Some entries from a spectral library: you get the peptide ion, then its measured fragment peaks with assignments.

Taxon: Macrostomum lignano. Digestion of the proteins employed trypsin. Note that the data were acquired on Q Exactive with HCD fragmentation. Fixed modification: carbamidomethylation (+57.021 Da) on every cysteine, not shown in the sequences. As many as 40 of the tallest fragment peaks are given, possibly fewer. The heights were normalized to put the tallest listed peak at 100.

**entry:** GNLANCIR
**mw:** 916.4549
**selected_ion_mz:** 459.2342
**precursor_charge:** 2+
peak_mz      Int. [%]     ion
--------------------------------------
101.071      8
120.081      10
127.050      29
129.102      17
136.076      9
143.118      17
144.077      7            a2
147.113      8
155.045      27           b2-NH3
157.133      8
158.092      6            y1-NH3
160.042      13
172.072      100          b2
175.119      39           y1
178.053      35
183.113      7
187.144      8
191.056      16
192.015      6
197.128      6
200.139      7
210.025      93
240.134      39
246.061      6
257.160      9            a3
266.149      8
268.129      9            b3-NH3
275.080      7            internal-NC
285.155      17           b3
288.203      12           y2
311.171      17
346.118      6            internal-ANC
431.206      6            y3-NH3
448.233      15           y3
545.249      12           y4-NH3
562.276      82           y4
590.288      8
633.313      94           y5
703.371      8
746.397      28           y6
Assignment confidence: 99%

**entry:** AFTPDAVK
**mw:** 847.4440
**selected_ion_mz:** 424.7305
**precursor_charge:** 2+
peak_mz      Int. [%]     ion
--------------------------------------
110.072      16
120.081      100          immonium F
129.102      16           y1-H2O
130.086      13           y1-NH3
136.076      6
143.118      5
147.113      21           y1
173.128      5
175.119      13
191.118      68           a2
195.088      9
201.124      23
208.882      4
208.894      19
213.087      7            internal-PD
219.113      24           b2
221.129      6
246.181      6            y2
265.153      12           y5++
284.124      21           internal-PDA
314.135      5            internal-TPD
317.218      12           y3
319.173      11
355.197      7
367.162      5
380.206      5            y7-H2O++
383.192      9            internal-PDAV
385.172      12           internal-TPDA
418.241      7
432.245      8            y4
434.219      5
456.246      5
466.231      4
484.241      6
529.299      39           y5
586.319      4
620.283      14
630.346      28           y6
640.331      8
759.408      4            y7-H2O
Assignment confidence: 99%

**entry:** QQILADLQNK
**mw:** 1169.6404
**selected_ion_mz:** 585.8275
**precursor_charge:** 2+
peak_mz      Int. [%]     ion
--------------------------------------
101.071      42           a1
110.072      20
115.021      16
120.081      22
121.065      15
129.055      20
129.066      31
129.102      65           y1-H2O
130.086      17           y1-NH3
136.076      25
143.118      16
146.092      26
147.065      15
147.113      20           y1
159.092      47
160.043      44
165.076      52
175.119      31
176.020      15
178.053      100
210.025      35
212.103      18
239.114      49           b2-H2O
240.098      59           b2-NH3
242.150      15           internal-QI
257.124      26           b2
261.155      51           y2
285.133      17
300.155      21           internal-LAD
325.186      30
352.198      18           b3-H2O
353.182      41           b3-NH3
372.187      15           y3-NH3
502.298      25           y4
576.823      15           parent-H2O++
617.325      25           y5
651.346      30           b6-H2O
688.362      45           y6
801.445      33           y7
914.530      18           y8
Assignment confidence: 99%

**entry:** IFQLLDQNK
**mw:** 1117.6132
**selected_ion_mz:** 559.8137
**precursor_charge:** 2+
peak_mz      Int. [%]     ion
--------------------------------------
101.071      39           immonium Q
102.055      12
110.072      14
120.081      100          immonium F
129.102      22           y1-H2O
136.076      8
143.118      18
159.092      21
160.043      14
165.102      10
173.128      8
175.119      28
176.020      11
178.053      31
187.071      8
190.064      16
199.180      21
201.123      9
210.025      20
214.155      9
227.175      8
233.165      56           a2
244.093      10
261.158      23           b2
276.134      20
303.148      41
328.114      20
331.143      19
372.188      13           b3-NH3
375.235      14
389.216      24           b3
420.732      9            y7-H2O++
504.241      21           y4
575.351      19
617.325      21           y5
730.409      24           b6
761.414      10
841.441      17           b7-NH3
858.467      10           b7
905.469      8
Assignment confidence: 99%

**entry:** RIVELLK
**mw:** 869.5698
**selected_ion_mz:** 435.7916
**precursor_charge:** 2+
peak_mz      Int. [%]     ion
--------------------------------------
102.056      7            immonium E
110.072      20
120.081      22
129.102      71           y1-H2O
130.086      75           y1-NH3
136.076      9
147.113      100          y1
157.134      12
175.119      45
185.128      13
185.165      8
199.181      19
201.124      6
209.572      14
233.165      12
240.134      7
243.134      7            internal-EL
256.166      9
258.145      28
260.197      19           y2
276.156      24
294.145      14
312.155      13
340.150      27
343.234      8
369.262      8            b3
389.240      21
411.188      15
460.277      37
470.309      9            a4
481.277      8            b4-NH3
498.304      91           b4
531.314      33
583.393      29           a5
594.361      6            b5-NH3
611.388      93           b5
643.378      12
657.405      6
696.477      44           a6
724.472      39           b6
Assignment confidence: 90%